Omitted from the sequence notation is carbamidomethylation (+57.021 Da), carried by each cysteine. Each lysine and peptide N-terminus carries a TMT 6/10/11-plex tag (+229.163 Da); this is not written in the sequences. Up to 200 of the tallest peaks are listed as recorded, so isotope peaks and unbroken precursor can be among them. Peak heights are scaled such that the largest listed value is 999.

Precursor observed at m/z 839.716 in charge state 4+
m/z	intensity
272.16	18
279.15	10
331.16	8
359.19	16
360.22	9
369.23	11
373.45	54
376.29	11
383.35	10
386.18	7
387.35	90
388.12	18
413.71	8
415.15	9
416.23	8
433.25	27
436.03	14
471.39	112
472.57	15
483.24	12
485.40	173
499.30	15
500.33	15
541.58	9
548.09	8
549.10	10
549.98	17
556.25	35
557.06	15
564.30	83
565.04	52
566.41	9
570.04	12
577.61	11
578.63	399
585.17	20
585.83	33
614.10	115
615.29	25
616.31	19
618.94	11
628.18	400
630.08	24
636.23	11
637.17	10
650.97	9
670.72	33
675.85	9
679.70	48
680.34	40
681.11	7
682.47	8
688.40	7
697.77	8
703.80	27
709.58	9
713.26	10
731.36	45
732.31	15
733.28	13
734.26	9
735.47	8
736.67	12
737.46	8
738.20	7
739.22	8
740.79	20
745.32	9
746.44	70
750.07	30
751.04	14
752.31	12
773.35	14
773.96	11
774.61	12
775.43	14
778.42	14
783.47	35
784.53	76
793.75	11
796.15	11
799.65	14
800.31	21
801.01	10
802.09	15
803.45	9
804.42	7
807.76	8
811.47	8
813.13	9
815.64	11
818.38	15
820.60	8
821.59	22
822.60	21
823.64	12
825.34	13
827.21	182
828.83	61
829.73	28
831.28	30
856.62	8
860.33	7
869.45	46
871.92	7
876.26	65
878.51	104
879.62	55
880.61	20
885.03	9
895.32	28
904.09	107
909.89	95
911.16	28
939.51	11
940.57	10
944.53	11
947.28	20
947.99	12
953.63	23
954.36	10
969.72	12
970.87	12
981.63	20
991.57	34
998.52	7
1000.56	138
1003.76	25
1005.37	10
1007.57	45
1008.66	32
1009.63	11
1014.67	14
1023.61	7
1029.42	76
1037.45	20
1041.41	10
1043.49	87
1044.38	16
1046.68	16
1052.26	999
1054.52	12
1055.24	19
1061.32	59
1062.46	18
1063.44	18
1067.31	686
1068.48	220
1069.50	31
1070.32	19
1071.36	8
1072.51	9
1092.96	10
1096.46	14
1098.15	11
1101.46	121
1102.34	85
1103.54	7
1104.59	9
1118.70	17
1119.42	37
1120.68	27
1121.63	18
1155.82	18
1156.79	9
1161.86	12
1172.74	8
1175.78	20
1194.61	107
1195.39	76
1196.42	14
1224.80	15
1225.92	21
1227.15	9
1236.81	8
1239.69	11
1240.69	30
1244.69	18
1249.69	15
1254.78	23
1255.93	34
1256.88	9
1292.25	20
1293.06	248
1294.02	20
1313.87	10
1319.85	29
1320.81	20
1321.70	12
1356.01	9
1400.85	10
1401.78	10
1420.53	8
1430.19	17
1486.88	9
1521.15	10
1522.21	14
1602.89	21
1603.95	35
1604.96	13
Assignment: EGKPVWVPFVRPGEAQLEFTMLNPR
How sure: high, 99%
Also possible: none found
Monoisotopic mass: 3354.8317 Da; Explained intensity: 27%; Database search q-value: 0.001; Observed mass: 3354.835 Da
Peak assignments: 628.18 = b7^2+ | 578.63 = b6^2+ | 827.21 = b18^3+ | 485.40 = b5^2+ | 1101.46 = y19^2+ | 614.10 = y16-H2O^3+ | 1194.61 = y20^2+ | 878.51 = y7 | 909.89 = b20^3+ | 387.35 = b3^2+ | 879.62 = y7 13C | 731.36 = y6 | 1007.57 = y8 | 1008.66 = y8 13C | 750.07 = b9^2+ | 1319.85 = y11 | 1120.68 = y9 | 1254.78 = b7 | 1602.89 = y14 | 1320.81 = y11 13C | 1292.25 = y22^2+ | 1121.63 = y9 13C | 732.31 = y6 13C

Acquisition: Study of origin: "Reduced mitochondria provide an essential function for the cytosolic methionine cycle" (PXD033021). Sample organism: Paratrimastix pyriformis. enzyme=trypsin. Recorded with CID fragmentation (instrument: Orbitrap Fusion). Fragments were measured at unit resolution, so match them within 0.5 m/z.